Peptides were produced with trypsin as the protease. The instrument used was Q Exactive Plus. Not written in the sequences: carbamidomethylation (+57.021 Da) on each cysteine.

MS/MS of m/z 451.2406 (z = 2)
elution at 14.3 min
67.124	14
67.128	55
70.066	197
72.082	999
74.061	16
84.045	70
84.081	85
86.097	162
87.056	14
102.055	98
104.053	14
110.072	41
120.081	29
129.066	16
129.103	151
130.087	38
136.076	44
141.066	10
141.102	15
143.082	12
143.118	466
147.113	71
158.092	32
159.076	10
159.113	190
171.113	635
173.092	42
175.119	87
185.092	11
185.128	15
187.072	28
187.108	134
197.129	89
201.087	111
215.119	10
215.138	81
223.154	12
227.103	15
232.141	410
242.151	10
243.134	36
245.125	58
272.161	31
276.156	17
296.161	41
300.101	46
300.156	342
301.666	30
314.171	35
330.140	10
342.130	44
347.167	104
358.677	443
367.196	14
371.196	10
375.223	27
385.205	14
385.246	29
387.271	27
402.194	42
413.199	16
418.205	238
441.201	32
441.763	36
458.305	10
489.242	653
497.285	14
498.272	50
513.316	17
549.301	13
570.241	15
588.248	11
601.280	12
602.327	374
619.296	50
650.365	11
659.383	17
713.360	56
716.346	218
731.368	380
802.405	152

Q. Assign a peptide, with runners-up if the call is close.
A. VAEIAADGR
Probability correct: 99%

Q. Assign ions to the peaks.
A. 72.082 immonium V, 489.242 y5, 171.113 b2, 143.118 a2, 232.141 y2, 731.368 y7, 602.327 y6, 300.156 b3, 418.205 y4, 86.097 immonium L/I, 802.405 y8, 201.087 int(AE), 347.167 y3, 102.055 immonium E, 175.119 y1, 215.138 int(EI-CO), 84.045 immonium E-H2O, 245.125 y5++, 713.360 y7-H2O, 173.092 int(AE-CO), 296.161 int(AEI-H2O), 243.134 int(EI), 314.171 int(AEI), 158.092 y1-NH3, 272.161 a3, 301.666 y6++, 187.072 int(AD), 185.128 int(IA), 143.082 int(AA), 159.076 int(AD-CO), 330.140 y3-NH3, 371.196 int(IAAD)

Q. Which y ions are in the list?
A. y1, y2, y3, y4, y5, y6, y7 and y8.

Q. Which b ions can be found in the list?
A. b2 and b3.

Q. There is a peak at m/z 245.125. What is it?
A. Ion y5++ is the peak at m/z 245.125: the last 5 residues (AADGR), charge 2+.